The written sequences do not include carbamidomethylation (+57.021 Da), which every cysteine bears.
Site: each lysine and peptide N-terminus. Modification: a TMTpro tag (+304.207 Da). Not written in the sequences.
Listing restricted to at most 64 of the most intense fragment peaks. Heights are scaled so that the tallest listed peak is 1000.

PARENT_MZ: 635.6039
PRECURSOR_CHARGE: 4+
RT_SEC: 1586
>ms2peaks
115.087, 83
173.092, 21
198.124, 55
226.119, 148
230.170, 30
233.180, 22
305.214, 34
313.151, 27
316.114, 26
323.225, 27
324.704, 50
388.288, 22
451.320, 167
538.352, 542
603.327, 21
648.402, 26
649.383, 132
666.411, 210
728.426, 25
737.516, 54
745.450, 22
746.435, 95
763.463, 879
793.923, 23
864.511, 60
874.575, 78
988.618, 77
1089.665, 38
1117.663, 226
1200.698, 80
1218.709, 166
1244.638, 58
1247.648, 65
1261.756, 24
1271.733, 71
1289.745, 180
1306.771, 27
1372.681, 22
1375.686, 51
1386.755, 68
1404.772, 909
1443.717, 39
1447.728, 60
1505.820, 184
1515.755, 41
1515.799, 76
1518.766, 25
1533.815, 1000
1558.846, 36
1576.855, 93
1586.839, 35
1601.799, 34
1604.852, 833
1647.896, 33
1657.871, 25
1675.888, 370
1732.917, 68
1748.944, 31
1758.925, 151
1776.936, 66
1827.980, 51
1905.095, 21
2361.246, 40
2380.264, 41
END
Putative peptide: KHNETADEAATPQSK
Conf.: 99%
Formula: C90[13C]21H182N24[15N]6O36
Calculated mass: 2538.3860 Da
Matched intensity: 89%
Cleavages seen: 14 of 14
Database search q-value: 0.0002
Measured neutral mass: 2538.386 Da
Order not fixed by the main ion series: none
Interpreted peaks: 1533.815 is b8 | 1404.772 is b7 | 763.463 is y4 | 1604.852 is b9 | 538.352 is y2 | 1675.888 is b10 | 1117.663 is b4 | 666.411 is y3 | 1505.820 is a8 | 1289.745 is b6 | 451.320 is y1 | 1218.709 is b5 | 1758.925 is b11-H2O | 226.119 is int. PQ | 649.383 is y3-NH3 | 746.435 is y4-NH3 | 1576.855 is a9 | 1200.698 is b5-H2O | 874.575 is b2 | 988.618 is b3 | 1515.799 is b8-H2O | 1271.733 is b6-H2O | 1386.755 is b7-H2O | 1776.936 is b11 | 864.511 is y5 | 198.124 is int. PQ-CO | 737.516 is b1 | 324.704 is y3-H2O 2+ | 1089.665 is a4 | 1586.839 is b9-H2O | 305.214 is cleaved tag | 1647.896 is a10 | 1748.944 is a11 | 313.151 is int. PQS | 648.402 is y3-H2O | 316.114 is int. ADE | 1657.871 is b10-H2O | 1261.756 is a6 | 793.923 is b9-H2O 2+ | 745.450 is y4-H2O | 173.092 is int. TA

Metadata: Derived from Rattus norvegicus. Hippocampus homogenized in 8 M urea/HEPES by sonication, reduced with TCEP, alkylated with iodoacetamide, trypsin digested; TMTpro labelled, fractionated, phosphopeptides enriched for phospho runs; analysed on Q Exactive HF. Sample details: material: hippocampus; time: aged (70 weeks old at start); tmt mix: ethanol gavage and water gavage rats; fraction: 1. The enzyme used for digestion was trypsin. Which instrument? Q Exactive HF.